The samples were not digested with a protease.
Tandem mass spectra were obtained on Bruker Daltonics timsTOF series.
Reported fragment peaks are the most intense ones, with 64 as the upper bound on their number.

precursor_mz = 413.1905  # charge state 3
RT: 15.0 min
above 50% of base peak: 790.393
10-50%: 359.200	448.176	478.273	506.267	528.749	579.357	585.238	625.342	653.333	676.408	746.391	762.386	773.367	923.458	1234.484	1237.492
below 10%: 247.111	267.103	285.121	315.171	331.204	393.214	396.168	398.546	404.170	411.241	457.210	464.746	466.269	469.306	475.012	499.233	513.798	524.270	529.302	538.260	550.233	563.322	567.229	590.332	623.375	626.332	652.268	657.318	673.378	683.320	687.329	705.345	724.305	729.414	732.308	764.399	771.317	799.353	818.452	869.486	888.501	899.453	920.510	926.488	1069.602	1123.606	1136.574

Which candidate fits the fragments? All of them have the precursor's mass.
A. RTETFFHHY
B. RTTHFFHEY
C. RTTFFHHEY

RTTFFHHEY (C). Matched fragment ions of the b and y series: 1 for A, 4 for B and 8 for C.

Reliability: confident
Fragment matches: y3 = 448.18, y4 = 585.24, y5 = 732.31, b3 = 359.20, b4 = 506.27, b5 = 653.33, b6 = 790.39, b8++ = 528.75, y4-H2O = 567.23, b6-NH3 = 773.37, a3 = 331.20, a4 = 478.27, a5 = 625.34, a6 = 762.39, int. HE = 267.10, int. HHE = 404.17